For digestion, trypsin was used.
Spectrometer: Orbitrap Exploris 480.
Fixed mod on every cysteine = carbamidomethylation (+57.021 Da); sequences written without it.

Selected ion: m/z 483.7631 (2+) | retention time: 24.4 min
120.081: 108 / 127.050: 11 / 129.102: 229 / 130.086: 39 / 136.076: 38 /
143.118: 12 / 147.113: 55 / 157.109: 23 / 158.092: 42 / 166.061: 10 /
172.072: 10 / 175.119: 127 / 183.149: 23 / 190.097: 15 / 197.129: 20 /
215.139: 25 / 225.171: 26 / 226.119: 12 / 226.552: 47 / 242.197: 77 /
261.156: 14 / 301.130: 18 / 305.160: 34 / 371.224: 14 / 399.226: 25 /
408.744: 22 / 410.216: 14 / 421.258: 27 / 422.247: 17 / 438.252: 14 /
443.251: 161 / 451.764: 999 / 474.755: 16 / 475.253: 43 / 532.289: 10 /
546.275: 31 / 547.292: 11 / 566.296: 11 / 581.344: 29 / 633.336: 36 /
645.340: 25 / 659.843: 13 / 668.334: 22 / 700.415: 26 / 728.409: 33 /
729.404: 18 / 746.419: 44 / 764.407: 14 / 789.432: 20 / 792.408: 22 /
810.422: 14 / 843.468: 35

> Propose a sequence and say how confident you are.
RIM(ox)EVFR
Reliability: 0.99

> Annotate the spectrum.
| m/z | ion |
|---|---|
| 451.764 | parent-CH4SO++ |
| 175.119 | y1 |
| 120.081 | imm F |
| 242.197 | a2 |
| 746.419 | y6-CH4SO |
| 475.253 | parent-NH3++ |
| 158.092 | y1-NH3 |
| 633.336 | y5-CH4SO |
| 305.160 | y2-NH3 |
| 728.409 | b6-CH4SO |
| 546.275 | b4 |
| 581.344 | b5-CH4SO |
| 421.258 | y3 |
| 645.340 | b5 |
| 157.109 | y1-H2O |
| 792.408 | b6 |
| 474.755 | parent-H2O++ |
| 810.422 | y6 |
| 532.289 | y4-H2O |